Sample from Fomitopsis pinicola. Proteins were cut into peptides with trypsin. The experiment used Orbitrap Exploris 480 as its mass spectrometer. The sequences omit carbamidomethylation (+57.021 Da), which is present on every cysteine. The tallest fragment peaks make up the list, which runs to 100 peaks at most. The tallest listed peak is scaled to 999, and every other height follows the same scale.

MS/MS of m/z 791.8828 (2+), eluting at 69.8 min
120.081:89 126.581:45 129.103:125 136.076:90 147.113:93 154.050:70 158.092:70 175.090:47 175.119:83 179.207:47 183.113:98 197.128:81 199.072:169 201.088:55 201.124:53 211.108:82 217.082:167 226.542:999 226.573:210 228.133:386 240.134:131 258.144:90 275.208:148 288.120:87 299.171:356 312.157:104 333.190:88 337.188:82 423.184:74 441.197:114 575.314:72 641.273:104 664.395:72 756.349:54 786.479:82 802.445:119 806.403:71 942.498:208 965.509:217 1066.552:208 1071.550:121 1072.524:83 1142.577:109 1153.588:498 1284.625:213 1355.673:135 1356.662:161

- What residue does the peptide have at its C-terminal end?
  Lysine (K).

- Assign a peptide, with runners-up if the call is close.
  (pyro)-QISEAEYDEFIKK
Conf.: 99%

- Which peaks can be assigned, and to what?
  120.08,Imm-F
129.10,y1-H2O+
136.08,Imm-Y
147.11,y1+
197.13,a2+
275.21,y2+
288.12,internal SEA
312.16,b3+
423.18,b4-H2O+
441.20,b4+
641.27,b6+
664.40,y5+
942.50,y7+
1071.55,y8+
1142.58,y9+
Probable co-eluting peptide: LNAMSTYNILEASR (2+), giving y1+ 175.12, b2+ 228.13, b3+ 299.17, y3+ 333.19, y5+ 575.31, y7+ 802.45, y8+ 965.51, y9+ 1066.55, y10+ 1153.59, y11+ 1284.63